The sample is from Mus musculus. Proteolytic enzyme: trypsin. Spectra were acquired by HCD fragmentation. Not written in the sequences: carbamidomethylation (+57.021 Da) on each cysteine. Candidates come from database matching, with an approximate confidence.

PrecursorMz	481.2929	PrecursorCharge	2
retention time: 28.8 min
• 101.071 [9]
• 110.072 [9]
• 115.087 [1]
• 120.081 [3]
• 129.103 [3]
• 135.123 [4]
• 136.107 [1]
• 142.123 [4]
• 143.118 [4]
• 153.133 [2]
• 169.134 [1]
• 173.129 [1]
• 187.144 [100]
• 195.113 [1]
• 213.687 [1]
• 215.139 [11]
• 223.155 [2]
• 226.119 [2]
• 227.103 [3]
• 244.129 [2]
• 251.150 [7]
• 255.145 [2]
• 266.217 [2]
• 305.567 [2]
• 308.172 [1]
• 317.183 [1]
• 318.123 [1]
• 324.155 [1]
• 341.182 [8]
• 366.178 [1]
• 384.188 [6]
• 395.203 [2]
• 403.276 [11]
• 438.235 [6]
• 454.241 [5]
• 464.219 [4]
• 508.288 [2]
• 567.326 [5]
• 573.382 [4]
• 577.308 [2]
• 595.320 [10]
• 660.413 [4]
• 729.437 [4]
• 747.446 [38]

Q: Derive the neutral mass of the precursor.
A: 960.571 Da, found by subtracting 1.00728 from the m/z and multiplying the difference by 2.

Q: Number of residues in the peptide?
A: The peptide has 9 residues.

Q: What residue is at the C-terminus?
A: Lysine, i.e. K.

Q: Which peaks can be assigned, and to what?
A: immonium H (110.072) | y(1)-H2O (135.123) | y(1)-NH3 (136.107) | y(1) (153.133) | a(2) (187.144) | b(2) (215.139) | internal-IH-CO (223.155) | internal-IH (251.150) | y(2) (266.217) | internal-GIH (308.172) | internal-SGIH (395.203) | y(3) (403.276) | y(5) (573.382) | y(6) (660.413) | y(7)-H2O (729.437) | y(7) (747.446)

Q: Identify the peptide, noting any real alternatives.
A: TISSGIHLK[+6.0201], probability 99%

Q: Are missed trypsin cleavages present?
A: None were missed.

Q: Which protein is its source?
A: Platelet factor 4 (Pf4, Q9Z126), residues 49 to 57.